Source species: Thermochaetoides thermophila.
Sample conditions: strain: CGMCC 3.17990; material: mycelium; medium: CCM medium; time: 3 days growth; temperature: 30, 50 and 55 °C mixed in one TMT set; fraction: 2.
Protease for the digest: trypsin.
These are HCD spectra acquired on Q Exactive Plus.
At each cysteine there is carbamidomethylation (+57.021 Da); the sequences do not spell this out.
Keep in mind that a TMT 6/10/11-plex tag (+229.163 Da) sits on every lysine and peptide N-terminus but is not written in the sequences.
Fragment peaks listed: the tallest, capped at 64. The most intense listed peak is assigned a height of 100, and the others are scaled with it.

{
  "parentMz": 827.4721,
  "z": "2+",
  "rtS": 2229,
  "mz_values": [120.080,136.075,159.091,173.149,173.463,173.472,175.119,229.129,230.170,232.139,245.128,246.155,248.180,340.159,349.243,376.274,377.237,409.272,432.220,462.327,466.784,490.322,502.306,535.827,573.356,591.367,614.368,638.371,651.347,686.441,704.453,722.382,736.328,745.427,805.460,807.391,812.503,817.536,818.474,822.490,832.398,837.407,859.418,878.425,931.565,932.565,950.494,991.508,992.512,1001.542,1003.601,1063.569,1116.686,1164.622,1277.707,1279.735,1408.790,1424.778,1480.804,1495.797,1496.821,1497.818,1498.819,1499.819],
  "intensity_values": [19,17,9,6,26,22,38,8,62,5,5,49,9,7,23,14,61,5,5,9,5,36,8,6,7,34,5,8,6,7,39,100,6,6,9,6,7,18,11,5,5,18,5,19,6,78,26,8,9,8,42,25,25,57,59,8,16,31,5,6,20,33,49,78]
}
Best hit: FITLLDALYEAR
Match probability: 0.99
Modifications: only the fixed ones; Elemental formula: C75[13C]4H125N16[15N]O21; Matched intensity: 65%; Cleavages seen: 10 of 11; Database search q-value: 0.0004; From protein: AAA+ ATPase domain-containing protein (CTHT_0045160, G0S9A8); Location: 459-470; Order not shown by the fragments: Y9-E10
Explained peaks:
imm F 120.080
imm Y 136.075
y1+ 175.119
y2-NH3+ 229.129
intact tag 230.170
y2+ 246.155
a1+ 349.243
b1+ 377.237
a2+ 462.327
b2+ 490.322
b3-H2O+ 573.356
b3+ 591.367
y5+ 651.347
b4-H2O+ 686.441
b4+ 704.453
y6+ 722.382
b5+ 817.536
parent-H2O++ 818.474
y7+ 837.407
b6+ 932.565
y8+ 950.494
b7+ 1003.601
y9+ 1063.569
b8+ 1116.686
y10+ 1164.622
y11+ 1277.707
b10+ 1408.790